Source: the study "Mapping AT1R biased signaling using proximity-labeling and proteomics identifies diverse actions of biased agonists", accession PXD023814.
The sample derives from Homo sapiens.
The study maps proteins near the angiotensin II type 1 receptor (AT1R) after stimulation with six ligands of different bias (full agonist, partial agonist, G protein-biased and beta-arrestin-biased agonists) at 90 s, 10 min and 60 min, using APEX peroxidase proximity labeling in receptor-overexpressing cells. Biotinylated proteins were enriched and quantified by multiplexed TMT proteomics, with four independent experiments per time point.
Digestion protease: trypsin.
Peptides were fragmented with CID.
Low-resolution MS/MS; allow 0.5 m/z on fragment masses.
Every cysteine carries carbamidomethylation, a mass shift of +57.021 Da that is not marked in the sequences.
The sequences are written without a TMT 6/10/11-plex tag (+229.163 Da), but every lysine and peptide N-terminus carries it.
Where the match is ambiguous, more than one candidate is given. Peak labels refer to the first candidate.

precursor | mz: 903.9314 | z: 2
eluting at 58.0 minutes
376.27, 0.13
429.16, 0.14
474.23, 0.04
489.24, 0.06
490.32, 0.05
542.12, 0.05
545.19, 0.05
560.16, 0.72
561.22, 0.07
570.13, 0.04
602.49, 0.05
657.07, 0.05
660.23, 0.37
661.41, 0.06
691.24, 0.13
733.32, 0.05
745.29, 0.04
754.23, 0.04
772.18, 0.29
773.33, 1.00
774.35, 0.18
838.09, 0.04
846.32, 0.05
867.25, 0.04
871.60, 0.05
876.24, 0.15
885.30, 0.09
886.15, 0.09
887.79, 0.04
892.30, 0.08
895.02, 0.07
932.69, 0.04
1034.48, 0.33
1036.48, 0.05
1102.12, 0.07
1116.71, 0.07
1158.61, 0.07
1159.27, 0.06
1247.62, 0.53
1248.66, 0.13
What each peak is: 560.16 [y5], 691.24 [y6 +M], 1034.48 [y9 +MPD], 474.23 [b2 +LM], 545.19 [b3 +A], 660.23 [b4 +D], 773.33 [b5 +I], 1116.71 [b8 +MPD], 1247.62 [b9 +M], 542.12 [y5-H2O], 885.30 [y8-H2O], 745.29 [a5], 876.24 [a6], 895.02 [precursor-H2O(2+)], 561.22 [y5 iso1], 661.41 [b4 iso1], 774.35 [b5 iso1], 1248.66 [b9 iso1]
Ranked matches:
1. LMADIMPDMPESDL	0.90
PTMs: only the fixed ones | Calculated mass: 1805.8452 Da | Error: +1.7 ppm | Intensity explained: 72% | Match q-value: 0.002 | Taxon: Homo sapiens | Peptide ends: one end was not made by the enzyme | Residues whose order the peaks leave open: L1-M2, M6-D8, P10-L14